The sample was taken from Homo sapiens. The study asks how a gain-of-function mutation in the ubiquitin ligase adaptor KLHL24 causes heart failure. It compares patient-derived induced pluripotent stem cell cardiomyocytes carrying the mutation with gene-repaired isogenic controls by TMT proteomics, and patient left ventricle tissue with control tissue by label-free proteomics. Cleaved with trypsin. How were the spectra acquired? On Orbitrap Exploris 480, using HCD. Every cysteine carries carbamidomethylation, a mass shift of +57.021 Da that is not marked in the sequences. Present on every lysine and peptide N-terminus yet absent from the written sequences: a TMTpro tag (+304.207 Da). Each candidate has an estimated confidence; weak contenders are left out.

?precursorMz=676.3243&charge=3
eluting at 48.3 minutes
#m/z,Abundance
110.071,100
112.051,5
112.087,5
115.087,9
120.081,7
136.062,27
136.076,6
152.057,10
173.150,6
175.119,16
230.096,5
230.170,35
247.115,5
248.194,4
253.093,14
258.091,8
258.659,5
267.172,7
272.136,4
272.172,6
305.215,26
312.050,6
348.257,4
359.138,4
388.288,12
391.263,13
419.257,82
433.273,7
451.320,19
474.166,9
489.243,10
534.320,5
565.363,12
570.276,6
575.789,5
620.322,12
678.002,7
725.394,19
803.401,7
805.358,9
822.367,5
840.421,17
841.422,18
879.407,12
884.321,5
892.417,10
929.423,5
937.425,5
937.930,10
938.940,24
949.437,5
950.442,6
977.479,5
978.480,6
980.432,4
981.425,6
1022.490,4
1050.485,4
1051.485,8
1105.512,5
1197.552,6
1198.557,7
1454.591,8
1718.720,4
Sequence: NPCTDGTHDCNK (high)
Modifications: only the fixed ones
Formula: C69[13C]14H133N21[15N]4O29S2
Calculated mass: 2025.9494 Da
Precursor mass error: +0.8 ppm
Explained intensity: 49%
Bond coverage: 8 of 11
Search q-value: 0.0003
Measured neutral mass: 2025.951 Da
Order not fixed by the main ion series: P2-D5
Peak identities: immonium H = 110.071, tag ion = 305.215, internal-PCT = 359.138, a1 = 391.263, b1 = 419.257, y1 = 451.320, internal-PCTD = 474.166, y5^2 = 489.243, y2 = 565.363, y3 = 725.394, y4 = 840.421, y4 isotope = 841.422, b5 = 892.417, b6 = 949.437, b6 isotope = 950.442, y5 = 977.479, a7 = 1022.490, b7 = 1050.485